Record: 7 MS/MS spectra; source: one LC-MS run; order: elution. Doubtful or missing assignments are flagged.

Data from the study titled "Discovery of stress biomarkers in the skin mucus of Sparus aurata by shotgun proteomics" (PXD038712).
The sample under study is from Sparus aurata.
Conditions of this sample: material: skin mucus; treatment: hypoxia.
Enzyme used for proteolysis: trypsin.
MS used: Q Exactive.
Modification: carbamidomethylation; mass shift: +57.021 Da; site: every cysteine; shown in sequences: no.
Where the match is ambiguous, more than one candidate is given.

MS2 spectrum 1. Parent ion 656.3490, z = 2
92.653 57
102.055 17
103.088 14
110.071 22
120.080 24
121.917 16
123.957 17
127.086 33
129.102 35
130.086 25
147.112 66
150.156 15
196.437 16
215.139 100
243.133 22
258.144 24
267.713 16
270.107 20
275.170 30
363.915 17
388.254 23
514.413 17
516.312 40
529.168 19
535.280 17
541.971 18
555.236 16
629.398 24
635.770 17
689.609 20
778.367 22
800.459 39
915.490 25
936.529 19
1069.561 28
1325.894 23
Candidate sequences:
- LEGPDGNIQLQK | 0.99
Mods: none
Intensity explained: 58%
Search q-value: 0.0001
Species: Sparus aurata
Observed mass: 1310.683 Da
Interpreted peaks: 102.06 imm. E; 129.10 y1-H2O; 130.09 y1-NH3; 147.11 y1; 215.14 a2; 243.13 b2; 258.14 y2-NH3; 270.11 int GPD; 275.17 y2; 388.25 y3; 516.31 y4; 535.28 y10^2; 629.40 y5; 778.37 b8-H2O; 800.46 y7; 915.49 y8; 1069.56 y10

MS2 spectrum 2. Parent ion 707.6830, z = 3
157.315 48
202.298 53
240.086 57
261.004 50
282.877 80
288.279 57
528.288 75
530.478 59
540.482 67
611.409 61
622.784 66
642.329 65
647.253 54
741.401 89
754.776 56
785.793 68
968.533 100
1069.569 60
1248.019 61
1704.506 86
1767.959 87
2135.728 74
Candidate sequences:
- RYMEAQCLTGGLVNPAGAGR | 0.90
Mods: only the fixed ones
Intensity explained: 26%
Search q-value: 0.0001
Species: Sparus aurata
Observed mass: 2120.027 Da
Interpreted peaks: 528.29 y6; 642.33 y7; 741.40 y8; 968.53 y11; 1069.57 y12

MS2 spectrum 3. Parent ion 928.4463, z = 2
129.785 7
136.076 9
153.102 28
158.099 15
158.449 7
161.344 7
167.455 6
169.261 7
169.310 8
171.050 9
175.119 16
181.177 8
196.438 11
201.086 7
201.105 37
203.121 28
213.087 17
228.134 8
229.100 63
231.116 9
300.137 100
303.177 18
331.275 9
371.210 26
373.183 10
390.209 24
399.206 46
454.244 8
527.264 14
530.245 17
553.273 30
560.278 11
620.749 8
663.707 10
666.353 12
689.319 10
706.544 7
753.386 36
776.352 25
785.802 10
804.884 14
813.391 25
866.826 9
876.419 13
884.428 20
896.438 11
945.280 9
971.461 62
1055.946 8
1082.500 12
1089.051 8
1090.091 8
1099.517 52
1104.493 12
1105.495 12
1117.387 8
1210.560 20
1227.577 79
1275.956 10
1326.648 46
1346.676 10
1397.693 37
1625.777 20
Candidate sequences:
- MVPMAVQQSMSIYSQR | 0.99
Mods: none
Intensity explained: 70%
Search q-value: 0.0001
Species: Sparus aurata
Observed mass: 1854.878 Da
Interpreted peaks: 136.08 imm. Y; 175.12 y1; 201.11 int PM-CO; 203.12 a2; 228.13 int VQ; 229.10 int PM; 231.12 b2; 300.14 int PMA; 303.18 y2; 373.18 y3-NH3; 390.21 y3; 399.21 int VPMA; 527.26 int PMAVQ; 530.25 b5; 553.27 y4; 666.35 y5; 753.39 y6; 804.88 y14-NH3^2; 813.39 y14^2; 884.43 y7; 971.46 y8; 1082.50 y9-NH3; 1099.52 y9; 1210.56 y10-NH3; 1227.58 y10; 1326.65 y11; 1397.69 y12; 1625.78 y14

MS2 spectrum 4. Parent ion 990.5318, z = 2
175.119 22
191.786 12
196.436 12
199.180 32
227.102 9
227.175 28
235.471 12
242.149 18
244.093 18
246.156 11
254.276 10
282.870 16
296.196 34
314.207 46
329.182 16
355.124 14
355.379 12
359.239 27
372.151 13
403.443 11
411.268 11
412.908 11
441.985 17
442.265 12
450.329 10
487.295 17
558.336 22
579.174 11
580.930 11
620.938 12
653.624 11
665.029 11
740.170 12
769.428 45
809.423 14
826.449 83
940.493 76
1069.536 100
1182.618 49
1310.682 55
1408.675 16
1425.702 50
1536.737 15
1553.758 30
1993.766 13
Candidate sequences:
- ILSLQDQLENGPNAQLAR | 0.99
Mods: none
Intensity explained: 78%
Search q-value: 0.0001
Species: Sparus aurata
Observed mass: 1979.049 Da
Interpreted peaks: 175.12 y1; 199.18 a2; 227.18 b2; 242.15 int LQ; 244.09 int QD; 246.16 y2; 296.20 b3-H2O; 314.21 b3; 329.18 int SLQ; 359.24 y3; 372.15 int QDQ; 442.27 int LSLQ; 487.30 y4; 558.34 y5; 769.43 y7; 809.42 y8-NH3; 826.45 y8; 940.49 y9; 1069.54 y10; 1182.62 y11; 1310.68 y12; 1408.68 y13-NH3; 1425.70 y13; 1536.74 y14-NH3; 1553.76 y14

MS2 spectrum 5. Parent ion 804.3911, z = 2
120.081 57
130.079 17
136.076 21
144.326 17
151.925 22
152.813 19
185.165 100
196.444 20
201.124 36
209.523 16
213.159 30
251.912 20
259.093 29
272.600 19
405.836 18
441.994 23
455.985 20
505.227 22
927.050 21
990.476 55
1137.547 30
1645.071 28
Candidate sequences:
- VLEEFGSDLLNEDK | 0.90
Mods: none
Intensity explained: 50%
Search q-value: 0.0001
Species: Sparus aurata
Observed mass: 1606.768 Da
Interpreted peaks: 120.08 imm. F; 185.17 a2; 213.16 b2; 259.09 int EE; 505.23 y4; 990.48 b9; 1137.55 y10

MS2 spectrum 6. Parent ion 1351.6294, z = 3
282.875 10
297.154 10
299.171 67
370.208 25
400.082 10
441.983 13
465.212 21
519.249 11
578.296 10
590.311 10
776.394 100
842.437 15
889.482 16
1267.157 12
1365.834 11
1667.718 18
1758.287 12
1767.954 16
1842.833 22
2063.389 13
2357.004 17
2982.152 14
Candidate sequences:
- ANIAPAPAQAPAHPTSTTPEFDDEFDDEEVLPTIGTCK | 0.60
- something unlisted | 0.40
Observed mass: 4051.866 Da
Interpreted peaks: 297.15 int PAQ; 299.17 b3; 370.21 b4; 465.21 y4; 578.30 y5; 776.39 y7; 889.48 y8; 1758.29 y32^2

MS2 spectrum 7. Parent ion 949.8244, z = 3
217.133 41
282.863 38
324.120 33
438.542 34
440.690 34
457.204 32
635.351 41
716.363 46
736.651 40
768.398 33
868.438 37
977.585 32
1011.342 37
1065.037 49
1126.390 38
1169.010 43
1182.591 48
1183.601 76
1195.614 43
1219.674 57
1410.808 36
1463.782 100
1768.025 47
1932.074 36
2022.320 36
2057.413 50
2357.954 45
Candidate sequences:
- GPSNTTLITPAEMAPFTEQLLNNLFK | 0.60
- something unlisted | 0.40
Observed mass: 2846.451 Da
Interpreted peaks: 457.20 b5; 635.35 y5; 716.36 int PFTEQL; 868.44 b9-NH3; 1182.59 b12; 1219.67 y10; 1463.78 y12